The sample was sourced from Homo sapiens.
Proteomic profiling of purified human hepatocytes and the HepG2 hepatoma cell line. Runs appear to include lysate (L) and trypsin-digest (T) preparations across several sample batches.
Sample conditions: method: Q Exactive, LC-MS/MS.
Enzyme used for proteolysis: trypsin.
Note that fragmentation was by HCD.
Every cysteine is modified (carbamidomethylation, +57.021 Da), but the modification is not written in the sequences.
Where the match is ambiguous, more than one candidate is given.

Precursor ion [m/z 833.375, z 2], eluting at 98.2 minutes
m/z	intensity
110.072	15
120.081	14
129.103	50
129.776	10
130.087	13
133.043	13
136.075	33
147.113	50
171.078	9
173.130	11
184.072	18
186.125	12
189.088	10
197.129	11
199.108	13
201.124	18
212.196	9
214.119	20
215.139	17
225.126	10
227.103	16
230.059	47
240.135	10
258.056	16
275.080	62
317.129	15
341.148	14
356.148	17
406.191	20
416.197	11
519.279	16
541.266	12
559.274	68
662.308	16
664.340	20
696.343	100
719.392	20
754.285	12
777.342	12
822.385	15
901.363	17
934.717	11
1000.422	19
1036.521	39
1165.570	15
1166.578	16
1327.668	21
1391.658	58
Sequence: CNPEEGM(+15.99)ITVLGSDK, 0.99
Molecular formula: C67H112N18O27S2
Intensity explained: 49%
Labelled peaks:
110.072	15	?
120.081	14	?
129.103	50	y1-H2O
129.776	10	?
130.087	13	y1-NH3
133.043	13	a1
136.075	33	?
147.113	50	y1
171.078	9	?
173.130	11	?
184.072	18	?
186.125	12	?
189.088	10	?
197.129	11	?
199.108	13	?
201.124	18	?
212.196	9	?
214.119	20	?
215.139	17	?
225.126	10	?
227.103	16	?
230.059	47	?
240.135	10	?
258.056	16	b2-NH3
275.080	62	b2
317.129	15	?
341.148	14	?
356.148	17	?
406.191	20	y4
416.197	11	?
519.279	16	y5
541.266	12	?
559.274	68	?
662.308	16	?
664.340	20	y13-CH4SO^2
696.343	100	y13^2
719.392	20	y7
754.285	12	?
777.342	12	?
822.385	15	?
901.363	17	?
934.717	11	?
1000.422	19	?
1036.521	39	y10
1165.570	15	y11
1166.578	16	y11 iso1
1327.668	21	y13-CH4SO
1391.658	58	y13